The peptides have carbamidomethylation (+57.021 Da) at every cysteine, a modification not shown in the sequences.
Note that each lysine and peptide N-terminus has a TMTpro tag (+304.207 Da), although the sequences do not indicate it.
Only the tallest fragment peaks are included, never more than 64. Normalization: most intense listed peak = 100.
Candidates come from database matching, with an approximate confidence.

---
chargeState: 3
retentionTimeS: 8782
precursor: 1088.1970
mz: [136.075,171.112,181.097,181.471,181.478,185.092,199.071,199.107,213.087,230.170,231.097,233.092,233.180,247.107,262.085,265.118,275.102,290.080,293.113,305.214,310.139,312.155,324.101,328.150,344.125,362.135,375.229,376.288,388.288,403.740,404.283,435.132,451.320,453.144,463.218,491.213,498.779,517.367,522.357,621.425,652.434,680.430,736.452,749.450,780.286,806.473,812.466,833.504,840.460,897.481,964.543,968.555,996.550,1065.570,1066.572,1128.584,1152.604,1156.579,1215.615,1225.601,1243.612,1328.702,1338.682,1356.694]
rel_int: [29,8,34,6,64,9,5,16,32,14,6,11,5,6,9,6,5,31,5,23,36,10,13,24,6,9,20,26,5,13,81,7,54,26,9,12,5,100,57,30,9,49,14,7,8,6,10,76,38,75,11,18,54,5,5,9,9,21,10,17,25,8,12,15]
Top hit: VLYCGVCSLPTEYCEYMPDVAK
Probability: 0.99
Mass error: -0.7 ppm | Intensity explained: 85% | Order not fixed by the main ion series: P10-Y16
Identified fragments: y1 at 451.320; y2 at 522.357; y3 at 621.425; y4 at 736.452; y5 at 833.504; y6 at 964.543; b1 at 404.283; b2 at 517.367; b3 at 680.430; b4 at 840.460; b5 at 897.481; b6 at 996.550; b7 at 1156.579; b8 at 1243.612; b9 at 1356.694; b8-18 at 1225.601; b9-18 at 1338.682; a1 at 376.288; a3 at 652.434; a4 at 812.466; a6 at 968.555; a7 at 1128.584; a8 at 1215.615; a9 at 1328.702; VA internal at 171.112; PT-18 internal at 181.097; PD-28 internal at 185.092; PT internal at 199.107; PD internal at 213.087; TE internal at 231.097; CE-28 internal at 262.085; EY-28 internal at 265.118; EY-18 internal at 275.102; CE internal at 290.080; EY internal at 293.113; PTE-18 internal at 310.139; PDV internal at 312.155; YC internal at 324.101; PTE internal at 328.150; MPD internal at 344.125; EYC-18 internal at 435.132; EYC internal at 453.144; PTEY internal at 491.213; PTEYCE internal at 780.286; Imm-Y at 136.075; tag ion at 305.214

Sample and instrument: Species in the dataset: Homo sapiens and Mus musculus. Sample conditions: run type: fraction series; material: hippocampus; tmt channels: wild type and Crbn knockout mice (4 each); fraction: 14. The protease here was trypsin. Setup: Orbitrap Eclipse, HCD.